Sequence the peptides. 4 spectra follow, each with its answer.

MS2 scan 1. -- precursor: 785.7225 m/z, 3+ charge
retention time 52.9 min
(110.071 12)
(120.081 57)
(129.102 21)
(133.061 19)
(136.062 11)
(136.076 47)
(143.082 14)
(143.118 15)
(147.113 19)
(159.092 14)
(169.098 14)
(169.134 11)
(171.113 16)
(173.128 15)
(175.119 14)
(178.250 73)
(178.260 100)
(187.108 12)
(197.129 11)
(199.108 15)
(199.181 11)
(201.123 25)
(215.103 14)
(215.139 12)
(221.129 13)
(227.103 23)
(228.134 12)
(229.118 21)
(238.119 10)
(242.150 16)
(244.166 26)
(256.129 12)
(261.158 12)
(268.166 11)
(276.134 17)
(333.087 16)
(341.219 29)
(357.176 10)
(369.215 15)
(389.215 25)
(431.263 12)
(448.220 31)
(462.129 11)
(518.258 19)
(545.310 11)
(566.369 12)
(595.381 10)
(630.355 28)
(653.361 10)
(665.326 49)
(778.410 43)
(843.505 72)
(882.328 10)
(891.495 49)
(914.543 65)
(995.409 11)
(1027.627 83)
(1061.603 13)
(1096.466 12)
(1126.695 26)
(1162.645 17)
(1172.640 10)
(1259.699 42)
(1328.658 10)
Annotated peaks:
y1 +K: 147.113
y2 +N: 261.158
y4 +GA: 389.215
y5 +E: 518.258
y6 +F: 665.326
y7 +I: 778.410
y8 +L: 891.495
y10 +GI: 1061.603
y11 +T: 1162.645
y12 +P: 1259.699
y12++: 630.355
b3 +DGC[Carbamidomethyl]: 333.087
b4 +E: 462.129
b8: 882.328
b9 +L: 995.409
b10 +T: 1096.466
y1-H2O: 129.102
int PTG-H2O: 238.119
int PTG: 256.129
int TPTG: 357.176
int GLTP: 369.215
int PTGILI: 595.381
imm F: 120.081
imm Y: 136.076
Sequence: DGC[Carbamidomethyl]EYSLGLTPTGILIFEGANK, probability 0.99

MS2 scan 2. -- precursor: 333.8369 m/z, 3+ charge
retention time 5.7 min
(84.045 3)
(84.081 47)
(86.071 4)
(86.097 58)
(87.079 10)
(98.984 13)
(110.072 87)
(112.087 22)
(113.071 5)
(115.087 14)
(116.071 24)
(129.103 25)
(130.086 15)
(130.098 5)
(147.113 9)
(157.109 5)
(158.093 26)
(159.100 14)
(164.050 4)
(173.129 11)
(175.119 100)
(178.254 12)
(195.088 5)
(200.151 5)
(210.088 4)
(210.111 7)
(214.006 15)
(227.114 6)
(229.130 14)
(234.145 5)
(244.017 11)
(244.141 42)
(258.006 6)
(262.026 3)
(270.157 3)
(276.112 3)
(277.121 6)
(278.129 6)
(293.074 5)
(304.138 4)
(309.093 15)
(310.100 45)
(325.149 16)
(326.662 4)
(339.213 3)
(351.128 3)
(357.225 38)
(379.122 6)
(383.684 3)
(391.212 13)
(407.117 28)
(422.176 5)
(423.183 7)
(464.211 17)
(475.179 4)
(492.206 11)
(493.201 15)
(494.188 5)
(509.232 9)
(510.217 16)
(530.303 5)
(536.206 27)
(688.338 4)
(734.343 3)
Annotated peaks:
y1 +K: 147.113
y2 +S: 234.145
b2 +HG: 195.088
b6++: 326.662
b7++ +N: 383.684
y1-H2O: 129.103
y1-NH3: 130.086
imm K-NH3: 84.081
imm H: 110.072
imm R-NH3: 112.087
Sequence: HGDSVRNSK, probability 0.90

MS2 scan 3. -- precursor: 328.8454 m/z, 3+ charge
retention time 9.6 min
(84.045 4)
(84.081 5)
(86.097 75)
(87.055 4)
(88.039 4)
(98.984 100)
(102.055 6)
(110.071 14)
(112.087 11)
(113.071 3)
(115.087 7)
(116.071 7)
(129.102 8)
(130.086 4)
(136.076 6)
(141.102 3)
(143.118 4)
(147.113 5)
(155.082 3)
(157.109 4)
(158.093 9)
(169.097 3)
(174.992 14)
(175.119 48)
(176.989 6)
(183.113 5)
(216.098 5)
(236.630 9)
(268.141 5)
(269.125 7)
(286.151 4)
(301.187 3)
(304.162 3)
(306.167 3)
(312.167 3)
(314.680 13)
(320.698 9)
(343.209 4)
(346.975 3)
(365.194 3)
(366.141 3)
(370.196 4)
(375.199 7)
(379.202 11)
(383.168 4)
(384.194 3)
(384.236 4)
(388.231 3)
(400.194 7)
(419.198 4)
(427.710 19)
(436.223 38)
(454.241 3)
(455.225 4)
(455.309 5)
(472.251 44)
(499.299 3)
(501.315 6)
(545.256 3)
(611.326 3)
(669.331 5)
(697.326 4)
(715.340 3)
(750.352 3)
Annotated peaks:
y1 +R: 175.119
y2 +E: 304.162
y3 +A: 375.199
y4 +P: 472.251
y4++: 236.630
y5++ +R: 314.680
y6++ +E: 379.202
y7++ +N: 436.223
y1-H2O: 157.109
y1-NH3: 158.093
y2-H2O: 286.151
y4-H2O: 454.241
y4-NH3: 455.225
y5-NH3: 611.326
y5-NH3++: 306.167
y6-H2O++: 370.196
y7-NH3++: 427.710
int PA-CO: 141.102
int PA: 169.097
int NER: 400.194
imm E-H2O: 84.045
imm L/I: 86.097
imm N: 87.055
imm E: 102.055
imm R-NH3: 112.087
Sequence: LNERPAER, probability 0.99

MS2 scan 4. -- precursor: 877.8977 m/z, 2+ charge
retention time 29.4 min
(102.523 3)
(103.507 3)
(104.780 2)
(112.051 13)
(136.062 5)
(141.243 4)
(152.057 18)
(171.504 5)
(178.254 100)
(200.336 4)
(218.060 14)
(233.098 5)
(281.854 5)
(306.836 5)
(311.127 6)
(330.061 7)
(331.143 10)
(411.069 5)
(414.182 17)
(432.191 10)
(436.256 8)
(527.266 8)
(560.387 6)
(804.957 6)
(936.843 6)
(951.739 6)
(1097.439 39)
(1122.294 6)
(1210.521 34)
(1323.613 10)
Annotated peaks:
y11: 1097.439
y12 +I: 1210.521
y13 +I: 1323.613
b2 +GC[Carbamidomethyl]: 218.060
b3 +I: 331.143
b4 +T: 432.191
b4-H2O: 414.182
b5-H2O: 527.266
Sequence: GC[Carbamidomethyl]ITIIGGGDTATC[Carbamidomethyl]C[Carbamidomethyl]AK, probability 0.90

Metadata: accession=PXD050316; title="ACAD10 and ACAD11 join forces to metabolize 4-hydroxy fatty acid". Species: Homo sapiens. The sample: material: cell lysate affinity pull-down; extract: anti-HA pull-down. Digest: trypsin. Mass spectrometer: Orbitrap Fusion Lumos. Fragmentation method: HCD.